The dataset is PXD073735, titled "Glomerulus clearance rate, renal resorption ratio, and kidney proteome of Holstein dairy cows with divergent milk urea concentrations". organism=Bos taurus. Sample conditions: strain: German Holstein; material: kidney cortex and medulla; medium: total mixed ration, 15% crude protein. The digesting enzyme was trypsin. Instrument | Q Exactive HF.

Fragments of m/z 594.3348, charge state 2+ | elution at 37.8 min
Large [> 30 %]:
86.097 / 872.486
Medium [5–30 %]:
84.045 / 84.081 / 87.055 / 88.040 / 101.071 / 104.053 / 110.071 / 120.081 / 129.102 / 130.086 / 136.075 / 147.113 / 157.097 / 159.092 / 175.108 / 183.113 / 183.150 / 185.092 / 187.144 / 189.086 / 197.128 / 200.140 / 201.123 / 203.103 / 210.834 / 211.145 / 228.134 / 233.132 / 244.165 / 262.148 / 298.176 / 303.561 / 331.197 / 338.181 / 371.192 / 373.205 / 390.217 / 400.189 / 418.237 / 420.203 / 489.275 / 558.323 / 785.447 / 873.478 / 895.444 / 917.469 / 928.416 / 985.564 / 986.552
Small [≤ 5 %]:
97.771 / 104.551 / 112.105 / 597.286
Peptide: TTISNLQVSPK (0.99)
PTMs: none; Chemical formula: C51H90N14O18; Protein match: Phosphatidylinositol 4-phosphate 3-kinase C2 domain-containing subunit alpha (PIK3C2A, E1BE68); Location: 253-263; Organism: Bos taurus; Stretches of unproven order: N5-L6, Q7-V8
Peaks accounted for: Q-NH3 immonium 84.045, K-NH3 immonium 84.081, L/I immonium 86.097, N immonium 87.055, Q immonium 101.071, y1-H2O 129.102, y1-NH3 130.086, y1 147.113, a2 175.108, int. IS-H2O 183.113, b2-H2O 185.092, int. NL-CO 200.140, int. IS 201.123, b2 203.103, int. NL 228.134, y2 244.165, b3-H2O 298.176, y3 331.197, y5 558.323, y7 785.447, y8 872.486, y9 985.564